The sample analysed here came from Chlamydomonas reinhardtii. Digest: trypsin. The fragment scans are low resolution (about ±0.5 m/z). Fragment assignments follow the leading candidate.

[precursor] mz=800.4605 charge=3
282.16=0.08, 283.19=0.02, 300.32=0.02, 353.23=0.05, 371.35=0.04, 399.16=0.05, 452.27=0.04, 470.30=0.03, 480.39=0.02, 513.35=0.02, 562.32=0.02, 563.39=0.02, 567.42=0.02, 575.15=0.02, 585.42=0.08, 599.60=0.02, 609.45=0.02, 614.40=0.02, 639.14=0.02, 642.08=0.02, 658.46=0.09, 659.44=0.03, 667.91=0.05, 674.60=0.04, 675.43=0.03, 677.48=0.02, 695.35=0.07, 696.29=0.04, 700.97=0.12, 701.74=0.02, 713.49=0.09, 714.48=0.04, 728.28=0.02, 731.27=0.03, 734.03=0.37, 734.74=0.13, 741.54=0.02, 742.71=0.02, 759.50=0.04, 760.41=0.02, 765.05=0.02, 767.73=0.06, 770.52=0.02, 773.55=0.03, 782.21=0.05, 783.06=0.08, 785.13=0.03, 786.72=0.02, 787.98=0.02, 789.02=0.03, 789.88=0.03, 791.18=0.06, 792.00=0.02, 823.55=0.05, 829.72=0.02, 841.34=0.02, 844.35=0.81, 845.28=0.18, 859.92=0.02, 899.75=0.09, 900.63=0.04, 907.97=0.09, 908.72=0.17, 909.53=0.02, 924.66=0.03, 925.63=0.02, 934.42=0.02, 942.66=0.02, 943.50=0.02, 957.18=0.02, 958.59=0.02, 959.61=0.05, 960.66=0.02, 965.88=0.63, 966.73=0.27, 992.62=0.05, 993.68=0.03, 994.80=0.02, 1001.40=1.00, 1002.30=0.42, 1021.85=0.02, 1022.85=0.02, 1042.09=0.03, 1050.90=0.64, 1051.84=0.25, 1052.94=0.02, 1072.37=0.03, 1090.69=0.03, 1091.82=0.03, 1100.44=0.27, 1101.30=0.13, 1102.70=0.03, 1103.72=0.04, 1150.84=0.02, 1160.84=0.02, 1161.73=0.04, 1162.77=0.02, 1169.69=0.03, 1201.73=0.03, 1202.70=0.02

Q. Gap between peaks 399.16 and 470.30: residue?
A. The gap amounts to 71.14; the matching residue is alanine (A) at residue mass 71.04.

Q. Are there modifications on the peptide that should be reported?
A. No.

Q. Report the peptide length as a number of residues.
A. 23 amino acid residues.

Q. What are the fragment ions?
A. y9 at 992.62 | y16++ at 844.35 | y17++ at 907.97 | y18++ at 965.88 | y19++ at 1001.40 | y20++ at 1050.90 | y20+++ at 700.97 | y21++ at 1100.44 | y21+++ at 734.03 | b3 at 300.32 | b4 at 399.16 | b5 at 470.30 | b6 at 585.42 | b7 at 713.49 | b7 iso1 at 714.48 | y9 iso1 at 993.68

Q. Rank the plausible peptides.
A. VTVVADQPELAQGVHALLVAQLK
ID confidence: very strong
Other contenders: none

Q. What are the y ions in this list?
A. y9, y16, y17, y18, y19, y20 and y21.

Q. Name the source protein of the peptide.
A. Clathrin adaptor alpha/beta/gamma-adaptin appendage Ig-like subdomain domain-containing protein (CHLRE_12g488850v5, A0A2K3D282), residues 1135 to 1157.

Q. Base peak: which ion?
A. That's y19++ at m/z 1001.40, in other words the last 19 residues (ADQPELAQGVHALLVAQLK), charge 2+.